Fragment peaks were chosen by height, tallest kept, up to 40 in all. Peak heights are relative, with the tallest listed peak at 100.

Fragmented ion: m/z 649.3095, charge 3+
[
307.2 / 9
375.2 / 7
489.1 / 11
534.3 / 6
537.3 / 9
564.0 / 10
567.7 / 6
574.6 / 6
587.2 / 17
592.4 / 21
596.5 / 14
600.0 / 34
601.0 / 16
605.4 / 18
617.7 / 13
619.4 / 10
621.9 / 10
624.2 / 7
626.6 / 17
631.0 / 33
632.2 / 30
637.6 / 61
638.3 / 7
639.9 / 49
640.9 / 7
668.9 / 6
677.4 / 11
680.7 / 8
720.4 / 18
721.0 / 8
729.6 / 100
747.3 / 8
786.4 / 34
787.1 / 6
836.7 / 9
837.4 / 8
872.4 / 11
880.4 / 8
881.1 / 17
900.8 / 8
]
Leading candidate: DASTNPPNRETIGSAQC(cam)K
Est. probability: 99%
Chemical formula: C77H128N26O31S
Theoretical neutral mass: 1944.8960 Da
Error: +5.5 ppm
Matched intensity: 41%
Backbone bonds with an ion: 9 of 17
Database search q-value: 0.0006
Protein: Pericentriolar material 1 protein (PCM1, Q15154)
Residues: 155-172
Residues the ladder does not order: D1-A2, P7-T11, I12-G13, S14-Q16
Labelled peaks:
- 307.2: y2+
- 375.2: b4+
- 489.1: b5+
- 592.4: b11++
- 639.9: b12-H2O++
- 677.4: b13++
- 680.7: y12++
- 729.6: y13++
- 747.3: b15-H2O++
- 786.4: y14++
- 836.7: y15++
- 880.4: y16++
- 900.8: b17++

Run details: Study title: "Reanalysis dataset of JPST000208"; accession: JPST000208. The sample originates from Homo sapiens. Conditions of this sample: material: cultured cells; health: colorectal cancer; mixed cell lines: SW480 (non-metastatic) and SW620 (metastatic). enzyme=trypsin. Instrument | LTQ Orbitrap Velos. MS2 resolution: low (0.5 m/z tolerance).